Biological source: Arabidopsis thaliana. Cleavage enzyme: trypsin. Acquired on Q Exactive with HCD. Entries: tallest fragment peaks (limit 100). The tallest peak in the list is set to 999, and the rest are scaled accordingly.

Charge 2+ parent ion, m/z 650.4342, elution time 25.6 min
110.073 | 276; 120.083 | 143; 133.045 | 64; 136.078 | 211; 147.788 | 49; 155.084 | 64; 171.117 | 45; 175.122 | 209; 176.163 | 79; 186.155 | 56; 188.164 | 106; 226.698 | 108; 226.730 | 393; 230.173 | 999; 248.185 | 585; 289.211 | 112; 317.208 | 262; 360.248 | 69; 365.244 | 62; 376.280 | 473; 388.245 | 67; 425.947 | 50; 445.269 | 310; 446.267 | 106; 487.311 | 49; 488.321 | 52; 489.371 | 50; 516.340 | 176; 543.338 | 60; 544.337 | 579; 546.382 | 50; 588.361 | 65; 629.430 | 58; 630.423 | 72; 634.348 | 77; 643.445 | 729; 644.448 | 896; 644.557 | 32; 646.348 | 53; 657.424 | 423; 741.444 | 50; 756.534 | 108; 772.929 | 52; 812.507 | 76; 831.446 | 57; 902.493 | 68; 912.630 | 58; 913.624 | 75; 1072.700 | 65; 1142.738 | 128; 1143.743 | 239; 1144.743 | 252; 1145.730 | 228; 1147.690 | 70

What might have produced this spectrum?
[TMT6plex]-SAGVLPGIK[TMT6plex]
Certainty: very strong, 99%

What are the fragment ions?
cleaved tag at 230.173, a(1) at 289.211, b(1) at 317.208, a(2) at 360.248, y(1) at 376.280, b(2) at 388.245, b(3) at 445.269, b(3) isotope at 446.267, y(2) at 489.371, a(4) at 516.340, b(4) at 544.337, y(3) at 546.382, a(5) at 629.430, y(4) at 643.445, b(5) at 657.424, y(5) at 756.534, y(7) at 912.630

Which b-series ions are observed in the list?
b1, b2, b3, b4 and b5.